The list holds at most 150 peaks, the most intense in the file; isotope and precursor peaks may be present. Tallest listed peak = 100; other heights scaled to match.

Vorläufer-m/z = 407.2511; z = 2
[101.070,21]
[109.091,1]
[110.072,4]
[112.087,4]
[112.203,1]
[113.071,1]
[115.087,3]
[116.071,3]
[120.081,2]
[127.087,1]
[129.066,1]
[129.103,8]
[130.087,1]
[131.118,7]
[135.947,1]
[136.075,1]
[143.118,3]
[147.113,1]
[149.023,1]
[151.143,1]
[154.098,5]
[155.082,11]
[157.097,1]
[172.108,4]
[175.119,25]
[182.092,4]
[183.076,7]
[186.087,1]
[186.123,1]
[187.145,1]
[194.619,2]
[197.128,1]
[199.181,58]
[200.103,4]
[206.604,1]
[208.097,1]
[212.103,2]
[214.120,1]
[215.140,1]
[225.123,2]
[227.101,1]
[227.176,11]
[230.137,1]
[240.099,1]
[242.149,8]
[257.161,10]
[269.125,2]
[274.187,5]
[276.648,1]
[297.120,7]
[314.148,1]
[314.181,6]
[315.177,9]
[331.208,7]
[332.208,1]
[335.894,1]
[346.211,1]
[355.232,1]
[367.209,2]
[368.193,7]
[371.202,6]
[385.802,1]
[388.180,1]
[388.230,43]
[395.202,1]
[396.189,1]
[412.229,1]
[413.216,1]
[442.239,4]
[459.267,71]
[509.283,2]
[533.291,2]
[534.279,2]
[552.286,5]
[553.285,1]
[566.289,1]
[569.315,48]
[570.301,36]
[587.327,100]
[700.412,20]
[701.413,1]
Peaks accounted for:
- y1, 175.119
- y2, 274.187
- y3, 331.208
- y4, 388.230
- y4++, 194.619
- y5, 459.267
- y5++, 230.137
- y6, 587.327
- y7, 700.412
- b2, 227.176
- b3, 355.232
- y2-NH3, 257.161
- y3-NH3, 314.181
- y4-NH3, 371.202
- y5-NH3, 442.239
- y6-NH3, 570.301
- a2, 199.181
- AG internal, 129.066
- GV-CO internal, 129.103
- GV internal, 157.097
- QA-CO internal, 172.108
- AGG internal, 186.087
- QA internal, 200.103
- GGV internal, 214.120
- LQ internal, 242.149
- QAGG internal, 314.148
- immonium Q, 101.070
- immonium R-NH3, 112.087
- y7 13C, 701.413
Likeliest peptide: LLQAGGVR (prob. 99%)
Precursor mass error: +1.0 ppm
Intensity explained: 74%
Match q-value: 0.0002
Observed mass: 812.488 Da
Stretches of unproven order: none

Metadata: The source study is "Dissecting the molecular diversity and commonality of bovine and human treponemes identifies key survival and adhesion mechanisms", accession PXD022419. Proteins were cut into peptides with trypsin. Spectra from Q Exactive.